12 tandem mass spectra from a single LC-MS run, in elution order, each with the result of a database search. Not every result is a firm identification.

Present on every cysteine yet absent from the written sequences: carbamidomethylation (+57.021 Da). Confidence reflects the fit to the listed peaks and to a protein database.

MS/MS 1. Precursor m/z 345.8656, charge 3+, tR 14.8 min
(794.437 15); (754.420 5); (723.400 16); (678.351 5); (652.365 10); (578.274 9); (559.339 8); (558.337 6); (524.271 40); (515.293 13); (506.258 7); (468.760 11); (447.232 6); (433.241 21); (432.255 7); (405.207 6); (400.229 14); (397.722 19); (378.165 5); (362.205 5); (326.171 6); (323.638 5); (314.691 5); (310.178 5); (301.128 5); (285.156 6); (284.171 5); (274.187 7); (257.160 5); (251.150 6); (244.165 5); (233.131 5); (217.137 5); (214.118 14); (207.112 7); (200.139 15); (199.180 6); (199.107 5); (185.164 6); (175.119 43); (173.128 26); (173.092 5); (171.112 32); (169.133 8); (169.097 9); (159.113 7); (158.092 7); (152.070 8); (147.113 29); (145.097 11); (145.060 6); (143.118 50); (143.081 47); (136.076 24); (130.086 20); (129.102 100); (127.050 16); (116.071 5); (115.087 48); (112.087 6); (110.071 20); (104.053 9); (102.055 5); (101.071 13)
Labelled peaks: 129.102 -> y1-H2O, 130.086 -> y1-NH3, 136.076 -> immonium Y, 143.118 -> a2, 147.113 -> y1, 171.112 -> b2, 214.118 -> int. AAA, 285.156 -> int. AAAA, 310.178 -> y2, 362.205 -> y6++, 378.165 -> int. P[+15.9949]TY, 397.722 -> y7++, 433.241 -> y8++, 468.760 -> y9++, 506.258 -> y4-H2O, 524.271 -> y4, 652.365 -> y5, 723.400 -> y6, 794.437 -> y7
Proposed sequence: VAAAAKP[+15.9949]TYK - likely
Neutral mass: 1034.575 Da

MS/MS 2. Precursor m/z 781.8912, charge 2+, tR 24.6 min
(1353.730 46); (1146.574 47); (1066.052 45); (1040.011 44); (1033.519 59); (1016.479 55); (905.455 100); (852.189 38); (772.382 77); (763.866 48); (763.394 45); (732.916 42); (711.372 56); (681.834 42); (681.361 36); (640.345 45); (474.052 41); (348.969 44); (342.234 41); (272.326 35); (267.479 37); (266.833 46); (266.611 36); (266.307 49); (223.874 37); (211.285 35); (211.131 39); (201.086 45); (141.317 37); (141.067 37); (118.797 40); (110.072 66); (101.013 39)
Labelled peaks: 110.072 -> immonium H, 201.086 -> b2, 640.345 -> y6, 681.361 -> y13++, 711.372 -> y7, 772.382 -> prec-H2O++, 905.455 -> y9, 1016.479 -> y10-NH3, 1033.519 -> y10
Proposed sequence: EASQLQGHAGELGHK at M+1 - likely
Neutral mass: 1561.768 Da (M+1 peak)

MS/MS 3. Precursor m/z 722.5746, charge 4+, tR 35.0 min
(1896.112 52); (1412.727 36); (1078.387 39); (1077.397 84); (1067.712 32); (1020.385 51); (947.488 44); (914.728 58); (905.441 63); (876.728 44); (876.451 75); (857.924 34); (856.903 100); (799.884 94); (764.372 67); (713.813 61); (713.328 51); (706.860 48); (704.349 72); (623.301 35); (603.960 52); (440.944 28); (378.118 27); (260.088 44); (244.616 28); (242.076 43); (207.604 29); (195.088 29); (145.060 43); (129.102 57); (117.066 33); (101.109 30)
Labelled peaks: 117.066 -> a2, 129.102 -> y1-H2O, 145.060 -> b2, 242.076 -> b3-H2O, 260.088 -> b3, 603.960 -> y16+++, 706.860 -> y12++, 764.372 -> y13++, 799.884 -> y14++, 856.903 -> y15++, 876.451 -> y7, 905.441 -> y16++, 914.728 -> y25+++, 947.488 -> y8, 1020.385 -> b10, 1077.397 -> b11, 1412.727 -> y12
Proposed sequence: GSDADRDTSDGPNADSSYKAPYRPSEK at M+1 - very likely
Formula: C118H180N36O49; Calculated monoisotopic mass: 2885.2700 Da; Organism: Marchantia polymorpha; Neutral mass: 2886.269 Da (M+1 peak); Order not shown by the fragments: G1-S2, A4-D10, S16-K19, P21-K27

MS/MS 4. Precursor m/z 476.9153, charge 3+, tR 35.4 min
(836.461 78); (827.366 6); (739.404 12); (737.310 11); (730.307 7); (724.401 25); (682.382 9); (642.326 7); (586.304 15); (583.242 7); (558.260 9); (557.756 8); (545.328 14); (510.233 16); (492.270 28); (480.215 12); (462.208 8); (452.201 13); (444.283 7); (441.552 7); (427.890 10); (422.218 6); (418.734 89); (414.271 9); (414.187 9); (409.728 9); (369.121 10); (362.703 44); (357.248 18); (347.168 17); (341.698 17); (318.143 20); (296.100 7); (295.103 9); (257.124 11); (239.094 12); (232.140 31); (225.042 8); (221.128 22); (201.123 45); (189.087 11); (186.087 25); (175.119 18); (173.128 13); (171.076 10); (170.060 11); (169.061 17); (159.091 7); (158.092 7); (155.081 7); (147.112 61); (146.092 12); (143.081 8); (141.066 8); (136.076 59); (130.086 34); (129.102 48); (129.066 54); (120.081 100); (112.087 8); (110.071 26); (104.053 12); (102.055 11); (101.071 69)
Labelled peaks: 101.071 -> a2, 110.071 -> immonium H, 120.081 -> immonium F, 129.066 -> b2, 129.102 -> y1-H2O, 130.086 -> y1-NH3, 147.112 -> y1, 155.081 -> int. PG, 158.092 -> int. GQ-CO, 171.076 -> int. ST-H2O, 186.087 -> int. GQ, 189.087 -> int. ST, 257.124 -> b3, 341.698 -> y6++, 357.248 -> y3, 409.728 -> y8-H2O++, 418.734 -> y8++, 492.270 -> y9++, 545.328 -> y5, 586.304 -> y11++, 682.382 -> y6, 739.404 -> y7, 836.461 -> y8
Proposed sequence: AGQSTFPGHSTPIK at M+1 - near certain
Formula: C63H98N18O20; Calculated monoisotopic mass: 1426.7205 Da; Organism: Marchantia polymorpha; Neutral mass: 1427.724 Da (M+1 peak); Order not shown by the fragments: A1-G2, S4-T5, S10-T11, P12-I13

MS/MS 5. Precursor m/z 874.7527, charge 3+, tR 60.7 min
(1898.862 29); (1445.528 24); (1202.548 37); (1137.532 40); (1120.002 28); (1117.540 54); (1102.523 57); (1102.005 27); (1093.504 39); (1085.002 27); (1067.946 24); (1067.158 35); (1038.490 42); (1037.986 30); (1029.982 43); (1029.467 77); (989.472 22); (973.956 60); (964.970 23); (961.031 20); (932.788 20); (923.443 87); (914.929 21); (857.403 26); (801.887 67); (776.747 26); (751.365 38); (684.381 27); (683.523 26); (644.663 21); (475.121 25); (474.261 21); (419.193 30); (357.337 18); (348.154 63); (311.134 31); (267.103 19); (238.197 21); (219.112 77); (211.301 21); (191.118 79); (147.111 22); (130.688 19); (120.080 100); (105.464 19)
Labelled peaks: 120.080 -> immonium F, 147.111 -> y1, 191.118 -> a2, 219.112 -> b2, 348.154 -> b3, 419.193 -> b4, 751.365 -> y13++, 801.887 -> y14++, 914.929 -> y16-NH3++, 923.443 -> y16++, 964.970 -> y17-H2O++, 973.956 -> y17++, 1029.467 -> y18-NH3++, 1037.986 -> y18++, 1038.490 -> y18++ iso1, 1093.504 -> y19-NH3++, 1102.005 -> y19++, 1117.540 -> y9, 1137.532 -> y20++
Proposed sequence: FAEAQQTGWTGNNVSNEVEQQRK at M+1 - very likely
Formula: C110H169N35O40; Calculated monoisotopic mass: 2620.2266 Da; Neutral mass: 2621.236 Da (M+1 peak); Order not shown by the fragments: F1-A2, G8-W9, G11-V14, S15-R22

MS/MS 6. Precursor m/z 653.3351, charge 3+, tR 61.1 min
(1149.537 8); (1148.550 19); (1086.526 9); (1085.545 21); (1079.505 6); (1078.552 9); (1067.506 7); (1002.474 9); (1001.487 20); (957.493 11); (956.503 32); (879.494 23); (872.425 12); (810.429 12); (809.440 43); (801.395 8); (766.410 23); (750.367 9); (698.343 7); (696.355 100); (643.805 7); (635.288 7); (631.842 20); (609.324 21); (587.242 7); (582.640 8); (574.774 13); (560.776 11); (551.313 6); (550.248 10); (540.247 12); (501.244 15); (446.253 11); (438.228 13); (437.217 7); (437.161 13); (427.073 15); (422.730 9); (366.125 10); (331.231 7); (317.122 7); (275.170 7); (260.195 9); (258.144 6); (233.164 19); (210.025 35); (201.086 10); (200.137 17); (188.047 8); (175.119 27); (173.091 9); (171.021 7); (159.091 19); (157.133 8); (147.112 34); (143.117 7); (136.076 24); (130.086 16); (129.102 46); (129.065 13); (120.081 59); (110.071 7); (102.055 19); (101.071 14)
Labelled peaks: 101.071 -> immonium Q, 102.055 -> immonium E, 120.081 -> immonium F, 129.065 -> int. GA, 129.102 -> b2++, 130.086 -> y1-NH3, 136.076 -> immonium Y, 147.112 -> y1, 173.091 -> int. AE-CO, 201.086 -> int. AE, 260.195 -> y2, 331.231 -> y3, 366.125 -> int. SYD, 437.161 -> int. SYDA, 446.253 -> y4, 501.244 -> b9++, 574.774 -> b10++, 609.324 -> y5, 696.355 -> y6, 801.395 -> b7, 809.440 -> y7, 872.425 -> b8, 956.503 -> y8, 1001.487 -> b9, 1085.545 -> y9, 1148.550 -> b10
Proposed sequence: KKTEEQGAEFISYDALK at M+1 - near certain
Formula: C87H137N21O30; Calculated monoisotopic mass: 1955.9840 Da; Organism: Marchantia polymorpha; Neutral mass: 1956.983 Da (M+1 peak); Order not shown by the fragments: T3-G7

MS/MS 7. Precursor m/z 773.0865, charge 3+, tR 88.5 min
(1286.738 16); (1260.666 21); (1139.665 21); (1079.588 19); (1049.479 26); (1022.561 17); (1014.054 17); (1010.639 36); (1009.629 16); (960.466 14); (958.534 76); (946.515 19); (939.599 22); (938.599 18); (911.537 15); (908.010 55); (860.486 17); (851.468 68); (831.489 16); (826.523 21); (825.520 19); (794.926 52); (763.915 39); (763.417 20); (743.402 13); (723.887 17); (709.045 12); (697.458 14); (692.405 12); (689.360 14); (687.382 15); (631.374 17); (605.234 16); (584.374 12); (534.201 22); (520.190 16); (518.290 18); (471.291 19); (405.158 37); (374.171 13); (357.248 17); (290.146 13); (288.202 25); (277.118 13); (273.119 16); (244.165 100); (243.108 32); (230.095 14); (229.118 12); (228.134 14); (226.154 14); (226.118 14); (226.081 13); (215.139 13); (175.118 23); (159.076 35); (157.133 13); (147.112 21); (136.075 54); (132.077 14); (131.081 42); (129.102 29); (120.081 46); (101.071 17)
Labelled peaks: 101.071 -> immonium Q, 131.081 -> a2, 159.076 -> b2, 175.118 -> y1, 273.119 -> b3, 288.202 -> y2, 518.290 -> y4, 631.374 -> y5, 687.382 -> y12++, 794.926 -> y14++, 831.489 -> y7, 851.468 -> y15++, 908.010 -> y16++, 946.515 -> y8, 958.534 -> y17++, 1014.054 -> y18-NH3++, 1022.561 -> y18++, 1079.588 -> y19++, 1260.666 -> y11
Proposed sequence: SANQTLLSQLADKDSLITELR at M+1 - near certain
Formula: C98H170N28O36; Calculated monoisotopic mass: 2315.2333 Da; Organism: Marchantia polymorpha; Neutral mass: 2316.238 Da (M+1 peak); Order not shown by the fragments: S1-A2, S8-Q9, A11-K13, S15-L16, T18-E19

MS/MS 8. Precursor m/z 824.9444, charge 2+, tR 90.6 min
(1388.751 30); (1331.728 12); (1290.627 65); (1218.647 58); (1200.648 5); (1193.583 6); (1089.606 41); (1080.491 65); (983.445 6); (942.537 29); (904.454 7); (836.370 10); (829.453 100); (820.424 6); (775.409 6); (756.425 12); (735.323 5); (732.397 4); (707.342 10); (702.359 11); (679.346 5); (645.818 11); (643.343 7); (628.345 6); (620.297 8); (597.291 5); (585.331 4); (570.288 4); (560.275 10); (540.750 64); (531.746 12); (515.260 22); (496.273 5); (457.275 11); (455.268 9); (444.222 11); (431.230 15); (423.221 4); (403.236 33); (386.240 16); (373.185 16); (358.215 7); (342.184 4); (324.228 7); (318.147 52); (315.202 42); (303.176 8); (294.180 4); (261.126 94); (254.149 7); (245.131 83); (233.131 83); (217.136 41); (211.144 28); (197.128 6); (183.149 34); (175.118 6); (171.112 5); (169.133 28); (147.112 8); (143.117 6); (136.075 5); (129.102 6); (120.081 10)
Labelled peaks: 120.081 -> immonium F, 129.102 -> y1-H2O, 143.117 -> int. LG-CO, 147.112 -> y1, 171.112 -> int. LG, 183.149 -> int. LP-CO, 197.128 -> b2-CH4SO, 211.144 -> int. LP, 233.131 -> a2, 254.149 -> b3-CH4SO, 261.126 -> b2, 315.202 -> y3, 318.147 -> b3, 373.185 -> int. PFQ, 386.240 -> y4, 403.236 -> a4, 431.230 -> b4, 444.222 -> int. PFQA, 457.275 -> y5, 496.273 -> b5-CH4SO, 515.260 -> int. PFQAA, 560.275 -> b5, 585.331 -> y6, 643.343 -> b6-CH4SO, 679.346 -> a6, 707.342 -> b6, 732.397 -> y7, 756.425 -> b7-CH4SO, 820.424 -> b7, 829.453 -> y8, 942.537 -> y9, 1089.606 -> y10, 1218.647 -> y11, 1331.728 -> y12, 1388.751 -> y13
Proposed sequence: M[+15.9949]LGIEFLPFQAAPAK - near certain
Formula: C78H121N17O20S; Calculated monoisotopic mass: 1647.8695 Da; Organism: Marchantia polymorpha; Neutral mass: 1647.874 Da; Order not shown by the fragments: M1-L2, P13-A14

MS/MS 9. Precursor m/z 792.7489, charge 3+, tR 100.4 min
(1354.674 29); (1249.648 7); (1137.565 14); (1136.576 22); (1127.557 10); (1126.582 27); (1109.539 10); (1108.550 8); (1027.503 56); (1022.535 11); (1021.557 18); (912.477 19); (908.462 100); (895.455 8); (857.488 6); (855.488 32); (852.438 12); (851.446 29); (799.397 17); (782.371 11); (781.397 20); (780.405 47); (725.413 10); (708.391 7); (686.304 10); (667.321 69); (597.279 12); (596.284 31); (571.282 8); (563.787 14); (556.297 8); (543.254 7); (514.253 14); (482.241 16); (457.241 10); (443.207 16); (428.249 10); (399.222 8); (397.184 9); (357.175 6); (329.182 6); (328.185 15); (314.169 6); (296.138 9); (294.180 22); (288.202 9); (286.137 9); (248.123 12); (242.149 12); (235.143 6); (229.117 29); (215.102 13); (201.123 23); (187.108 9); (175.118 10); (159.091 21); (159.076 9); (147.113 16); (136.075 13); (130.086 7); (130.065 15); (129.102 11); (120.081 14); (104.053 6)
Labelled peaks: 104.053 -> immonium M, 120.081 -> immonium F, 129.102 -> y1-H2O, 130.086 -> y1-NH3, 147.113 -> y1, 187.108 -> int. DV-CO, 201.123 -> int. LS, 215.102 -> int. DV, 229.117 -> int. DL, 242.149 -> b3, 286.137 -> int. DLG, 294.180 -> y2, 328.185 -> int. LDV, 329.182 -> b4, 357.175 -> int. DLGA, 399.222 -> int. LDLG, 457.241 -> b5, 482.241 -> y4, 571.282 -> b6, 596.284 -> y5, 667.321 -> y6, 686.304 -> b7, 780.405 -> y7, 782.371 -> b8-NH3, 799.397 -> b8, 851.446 -> y8, 895.455 -> b9-NH3, 908.462 -> y9, 912.477 -> b9, 1021.557 -> y10, 1027.503 -> b10, 1108.550 -> b11-H2O, 1109.539 -> b11-NH3, 1126.582 -> b11, 1136.576 -> y11, 1249.648 -> y12, 1354.674 -> b13
Proposed sequence: AGLSQNDLLDVLDLGAIANGMFK at M+1 - near certain
Formula: C104H171N27O34S; Calculated monoisotopic mass: 2374.2202 Da; Organism: Marchantia polymorpha; Neutral mass: 2375.225 Da (M+1 peak); Order not shown by the fragments: A1-L3, G20-M21

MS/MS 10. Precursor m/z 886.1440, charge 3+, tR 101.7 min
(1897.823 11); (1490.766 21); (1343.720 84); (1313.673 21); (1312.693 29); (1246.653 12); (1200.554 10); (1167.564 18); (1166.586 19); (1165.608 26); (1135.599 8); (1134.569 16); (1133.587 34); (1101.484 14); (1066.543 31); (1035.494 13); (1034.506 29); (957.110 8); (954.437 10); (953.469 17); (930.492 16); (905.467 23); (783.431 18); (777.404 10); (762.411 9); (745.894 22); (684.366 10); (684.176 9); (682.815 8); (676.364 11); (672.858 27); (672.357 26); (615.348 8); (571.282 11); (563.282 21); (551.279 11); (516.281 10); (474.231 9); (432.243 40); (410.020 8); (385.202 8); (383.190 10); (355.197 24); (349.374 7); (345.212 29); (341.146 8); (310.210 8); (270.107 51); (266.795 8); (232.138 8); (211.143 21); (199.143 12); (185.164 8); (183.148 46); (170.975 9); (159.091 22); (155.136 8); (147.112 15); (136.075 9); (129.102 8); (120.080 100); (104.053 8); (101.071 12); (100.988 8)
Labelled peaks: 101.071 -> immonium Q, 104.053 -> immonium M, 120.080 -> immonium F, 129.102 -> y1-H2O, 147.112 -> y1, 183.148 -> int. PL-CO, 211.143 -> int. PL, 270.107 -> b3, 310.210 -> int. PIV, 345.212 -> y3, 355.197 -> a4, 383.190 -> b4, 432.243 -> y4, 516.281 -> int. PSFAL, 551.279 -> b6, 563.282 -> y5, 571.282 -> int. PAPSFA, 615.348 -> int. PSFALV, 672.357 -> y12++, 672.858 -> y12++ iso1, 676.364 -> y6, 745.894 -> y13++, 777.404 -> y7, 905.467 -> y8, 953.469 -> b10, 1034.506 -> y9, 1066.543 -> b11, 1133.587 -> y10, 1165.608 -> b12, 1246.653 -> y11, 1312.693 -> b13, 1343.720 -> y12, 1490.766 -> y13
Proposed sequence: DGPLPAPSFALVFPIVEQTLMSPTK at M+1 - near certain
Formula: C124H195N27O35S; Calculated monoisotopic mass: 2654.4030 Da; Neutral mass: 2655.410 Da (M+1 peak); Order not shown by the fragments: D1-P3, P5-A6, P7-A10, P23-T24

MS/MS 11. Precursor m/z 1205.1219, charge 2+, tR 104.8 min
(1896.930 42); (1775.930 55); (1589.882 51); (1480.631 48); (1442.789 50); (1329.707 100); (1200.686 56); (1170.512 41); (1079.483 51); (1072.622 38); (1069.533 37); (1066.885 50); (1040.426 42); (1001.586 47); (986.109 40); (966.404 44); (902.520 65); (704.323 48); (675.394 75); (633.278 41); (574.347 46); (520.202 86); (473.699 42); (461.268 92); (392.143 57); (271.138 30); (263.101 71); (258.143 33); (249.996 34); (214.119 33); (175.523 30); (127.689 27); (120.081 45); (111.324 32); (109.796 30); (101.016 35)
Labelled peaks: 120.081 -> immonium F, 258.143 -> y2-NH3, 263.101 -> b2, 392.143 -> b3, 461.268 -> y4, 520.202 -> b4, 574.347 -> y5, 633.278 -> b5, 675.394 -> y6, 704.323 -> b6, 902.520 -> y8, 966.404 -> b8, 1001.586 -> y9, 1072.622 -> y10, 1079.483 -> b9, 1200.686 -> y11, 1329.707 -> y12, 1442.789 -> y13, 1589.882 -> y14, 1775.930 -> y16
Proposed sequence: DFEQIADFLEQAVNITLSVQK at M+1 - near certain
Formula: C108H170N26O36; Calculated monoisotopic mass: 2407.2271 Da; Organism: Marchantia polymorpha; Neutral mass: 2408.229 Da (M+1 peak); Order not shown by the fragments: D1-F2, N14-I15, S18-K21

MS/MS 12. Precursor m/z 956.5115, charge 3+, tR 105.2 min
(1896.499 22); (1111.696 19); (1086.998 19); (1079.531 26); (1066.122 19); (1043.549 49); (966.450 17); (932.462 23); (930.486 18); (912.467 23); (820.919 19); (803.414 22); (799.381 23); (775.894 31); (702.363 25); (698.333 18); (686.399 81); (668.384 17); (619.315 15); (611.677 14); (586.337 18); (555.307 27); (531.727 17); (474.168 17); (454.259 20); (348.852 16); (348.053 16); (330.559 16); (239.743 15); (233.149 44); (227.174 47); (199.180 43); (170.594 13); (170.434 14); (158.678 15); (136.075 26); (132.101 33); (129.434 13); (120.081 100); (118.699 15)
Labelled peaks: 120.081 -> immonium F, 132.101 -> y1, 136.075 -> immonium Y, 199.180 -> a2, 227.174 -> b2, 233.149 -> y2, 454.259 -> int. PKDL, 555.307 -> int. PKDLT, 619.315 -> b6, 668.384 -> y6-H2O, 686.399 -> y6, 803.414 -> b8, 912.467 -> y8-H2O, 930.486 -> y8, 932.462 -> b9, 1043.549 -> y9, 1079.531 -> b10
Proposed sequence: IIYGGDLAEFLQTFAAIIEDPKDLTL at M+1 - very likely
Formula: C134H208N28O41; Calculated monoisotopic mass: 2865.5052 Da; Neutral mass: 2866.513 Da (M+1 peak); Order not shown by the fragments: Y3-D6, L7-A8, L11-I17, E19-D20, P21-L24

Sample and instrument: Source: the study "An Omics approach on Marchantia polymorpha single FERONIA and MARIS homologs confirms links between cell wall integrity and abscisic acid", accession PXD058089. Taxonomy: Marchantia polymorpha. Thalli with rhizoids ground, urea/DTT extraction, chloroform-methanol precipitation, trypsin digest; pooled library SCX StageTip fractionation; EASY-nLC 1200 C18 nanoLC, Q Exactive Plus, data-dependent Top15 HCD. Recorded for this sample: run type: fraction series; material: thallus with rhizoids; pooled conditions: Tak-1, Tak-2, Mpfer-1, Mpmri-1; extract: strong cation exchange fractionation; fraction: SCX fraction 8. The proteins had been digested by trypsin. The instrument was Q Exactive Plus, and the fragmentation method was HCD.